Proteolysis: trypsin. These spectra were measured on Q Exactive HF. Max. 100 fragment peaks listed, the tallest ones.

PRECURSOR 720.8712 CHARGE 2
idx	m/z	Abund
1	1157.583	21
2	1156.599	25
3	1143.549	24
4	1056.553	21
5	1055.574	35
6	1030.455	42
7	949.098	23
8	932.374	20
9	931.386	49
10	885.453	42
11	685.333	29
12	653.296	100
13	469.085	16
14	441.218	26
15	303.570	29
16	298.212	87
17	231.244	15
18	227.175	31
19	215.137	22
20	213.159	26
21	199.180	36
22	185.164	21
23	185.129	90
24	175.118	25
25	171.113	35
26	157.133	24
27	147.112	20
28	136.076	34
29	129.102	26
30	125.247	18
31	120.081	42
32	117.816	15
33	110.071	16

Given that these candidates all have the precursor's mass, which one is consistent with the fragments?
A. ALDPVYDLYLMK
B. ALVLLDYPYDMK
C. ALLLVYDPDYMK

Answer: C

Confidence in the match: fairly confident
Interpreted peaks: [(129.102, "y1-18"), (136.076, "Imm-Y"), (147.112, "y1"), (157.133, "a2"), (185.129, "b2"), (185.164, "int(LV-28)"), (199.180, "int(LL-28)"), (213.159, "int(LV)"), (227.175, "int(LL)"), (298.212, "b3"), (441.218, "y3"), (653.296, "y5"), (931.386, "y7"), (1030.455, "y8"), (1143.549, "y9")]